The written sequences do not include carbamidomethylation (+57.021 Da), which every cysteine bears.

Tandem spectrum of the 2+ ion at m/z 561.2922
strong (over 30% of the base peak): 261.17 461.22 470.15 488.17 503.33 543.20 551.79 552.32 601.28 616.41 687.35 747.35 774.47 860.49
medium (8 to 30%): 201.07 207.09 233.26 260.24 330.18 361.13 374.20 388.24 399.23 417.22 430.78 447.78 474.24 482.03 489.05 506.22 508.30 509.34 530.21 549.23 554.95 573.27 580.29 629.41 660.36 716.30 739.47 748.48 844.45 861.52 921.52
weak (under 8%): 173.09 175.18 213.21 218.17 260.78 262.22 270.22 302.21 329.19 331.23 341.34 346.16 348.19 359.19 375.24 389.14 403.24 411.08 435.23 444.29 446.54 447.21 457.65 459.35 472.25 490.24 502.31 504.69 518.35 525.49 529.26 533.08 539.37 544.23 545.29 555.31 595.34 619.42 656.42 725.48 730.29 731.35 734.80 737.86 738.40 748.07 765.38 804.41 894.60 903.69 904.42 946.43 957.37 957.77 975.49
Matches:
1. EAFSALDGALK (0.99)
Mods: none
Theoretical neutral mass: 1120.5764 Da
Mass error: -5.9 ppm
Intensity explained: 38%
Bond coverage: 8 of 10
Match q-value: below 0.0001
Protein: Thioesterase domain-containing protein (AB1Y20_000818, A0AB34K604)
Location: 195-205
Protein's organism: Prymnesium parvum
Measured neutral mass: 1120.570 Da
Ions assigned:
| m/z | ion |
|---|---|
| 616.41 | y6 |
| 552.32 | precursor-H2O++ |
| 503.33 | y5 |
| 687.35 | y7 |
| 774.47 | y8 |
| 461.22 | y9++ |
| 417.22 | b4-H2O |
| 921.52 | y9 |
| 844.45 | b9-H2O |
| 388.24 | y4 |
| 260.24 | y2 |
| 330.18 | b3-H2O |
| 506.22 | b5 |
| 201.07 | b2 |
| 716.30 | b7-H2O |
| 435.23 | b4 |
| 348.19 | b3 |
| 975.49 | b10 |
| 389.14 | y4 13C |
| 619.42 | b6 |
| 173.09 | a2 |

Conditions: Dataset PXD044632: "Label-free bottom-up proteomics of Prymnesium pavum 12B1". The sample was prepared from Prymnesium parvum. Experimental condition: strain: 12B1; material: lyophilized cell pellet; extract: tryptic peptides (urea/SDS lysate). Proteolysis: trypsin. The instrument was Orbitrap Fusion, and the fragmentation method was CID. Expect fragment mass errors of up to 0.5 m/z.